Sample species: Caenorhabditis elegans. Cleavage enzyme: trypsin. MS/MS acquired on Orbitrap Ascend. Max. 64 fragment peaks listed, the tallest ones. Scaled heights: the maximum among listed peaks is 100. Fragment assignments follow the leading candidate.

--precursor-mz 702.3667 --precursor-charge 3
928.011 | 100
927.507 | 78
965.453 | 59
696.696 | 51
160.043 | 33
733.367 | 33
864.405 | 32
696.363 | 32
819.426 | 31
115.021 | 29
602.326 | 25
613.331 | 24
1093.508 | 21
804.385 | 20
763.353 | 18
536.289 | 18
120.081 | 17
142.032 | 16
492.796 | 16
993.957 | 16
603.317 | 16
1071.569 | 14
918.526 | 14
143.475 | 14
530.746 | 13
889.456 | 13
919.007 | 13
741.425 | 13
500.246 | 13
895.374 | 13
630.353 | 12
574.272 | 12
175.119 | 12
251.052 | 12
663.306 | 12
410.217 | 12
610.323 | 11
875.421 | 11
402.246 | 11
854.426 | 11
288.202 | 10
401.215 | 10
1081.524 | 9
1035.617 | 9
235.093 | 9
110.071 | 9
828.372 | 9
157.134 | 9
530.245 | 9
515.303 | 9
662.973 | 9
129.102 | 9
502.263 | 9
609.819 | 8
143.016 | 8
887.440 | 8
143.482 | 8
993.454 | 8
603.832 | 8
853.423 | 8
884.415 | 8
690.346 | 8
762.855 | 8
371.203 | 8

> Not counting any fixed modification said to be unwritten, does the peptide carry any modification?
No, none.

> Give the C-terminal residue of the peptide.
R, that is, arginine.

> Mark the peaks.
175.12 y1 | 288.20 y2 | 402.25 y3 | 602.33 y5 | 733.37 y6 | 864.41 y7 | 965.45 y8 | 1093.51 y9 | 371.20 b3 | 500.25 b4 | 613.33 b5 | 741.43 b6 | 120.08 b2-NH3++ | 696.36 precursor-H2O+++ | 696.70 precursor-NH3+++

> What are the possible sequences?
RVDELKGTLQTMMAENIR (99%)
Another precursor seems to contribute: SFHNFFDM[+15.9949]WANSTTPER/3 at m/z 701.64, with 401.22 y3 | 502.26 y4 | 690.35 y6 | 804.39 y7 | 875.42 y8 | 895.37 b7